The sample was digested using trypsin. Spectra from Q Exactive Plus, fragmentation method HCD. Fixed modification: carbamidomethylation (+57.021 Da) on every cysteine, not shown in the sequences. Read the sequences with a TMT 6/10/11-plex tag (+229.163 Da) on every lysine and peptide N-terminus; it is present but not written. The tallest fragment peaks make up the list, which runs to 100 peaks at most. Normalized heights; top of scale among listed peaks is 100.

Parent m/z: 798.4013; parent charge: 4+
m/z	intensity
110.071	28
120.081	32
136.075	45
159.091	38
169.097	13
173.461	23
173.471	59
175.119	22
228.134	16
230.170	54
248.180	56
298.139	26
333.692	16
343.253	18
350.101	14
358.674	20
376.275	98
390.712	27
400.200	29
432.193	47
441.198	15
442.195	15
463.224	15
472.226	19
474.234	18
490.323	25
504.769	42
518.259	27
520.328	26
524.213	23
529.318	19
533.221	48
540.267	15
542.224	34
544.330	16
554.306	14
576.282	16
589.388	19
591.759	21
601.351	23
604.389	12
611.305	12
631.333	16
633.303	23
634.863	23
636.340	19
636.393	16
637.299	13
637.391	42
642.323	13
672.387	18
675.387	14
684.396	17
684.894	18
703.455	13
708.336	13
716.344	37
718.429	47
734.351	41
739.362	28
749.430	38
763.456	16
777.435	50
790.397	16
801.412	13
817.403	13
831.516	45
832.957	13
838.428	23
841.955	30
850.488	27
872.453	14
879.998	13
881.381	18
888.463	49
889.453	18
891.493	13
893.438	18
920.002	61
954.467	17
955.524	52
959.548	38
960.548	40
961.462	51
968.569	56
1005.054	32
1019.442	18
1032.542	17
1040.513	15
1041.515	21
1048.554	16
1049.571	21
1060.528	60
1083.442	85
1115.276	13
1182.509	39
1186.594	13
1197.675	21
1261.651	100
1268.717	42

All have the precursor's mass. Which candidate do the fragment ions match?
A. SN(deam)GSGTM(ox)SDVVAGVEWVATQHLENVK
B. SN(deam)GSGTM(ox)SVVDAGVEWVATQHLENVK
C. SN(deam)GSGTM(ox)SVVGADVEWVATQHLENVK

A, that is, SN(deam)GSGTM(ox)SDVVAGVEWVATQHLENVK. Count the b and y ions that match: 22 for A, 19 for B and 17 for C.

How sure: very likely
Fragment ions: 110.071 is immonium H; 159.091 is immonium W; 228.134 is internal VAG; 230.170 is cleaved tag; 350.101 is internal M(ox)SD; 376.275 is y(1); 472.226 is b(3)-NH3; 576.282 is b(4); 589.388 is y(3); 633.303 is b(5); 634.863 is y(9)²⁺; 675.387 is y(10)-H2O²⁺; 684.396 is y(10)²⁺; 684.894 is y(10)²⁺ isotope; 716.344 is b(6)-H2O; 718.429 is y(4); 734.351 is b(6); 777.435 is y(11)²⁺; 831.516 is y(5); 832.957 is y(12)-H2O²⁺; 841.955 is y(12)²⁺; 872.453 is y(22)³⁺; 881.381 is b(7); 891.493 is y(13)²⁺; 920.002 is y(14)²⁺; 955.524 is y(15)²⁺; 968.569 is y(6); 1005.054 is y(16)²⁺; 1019.442 is b(9)-CH4SO; 1083.442 is b(9); 1182.509 is b(10); 1197.675 is y(8); 1268.717 is y(9)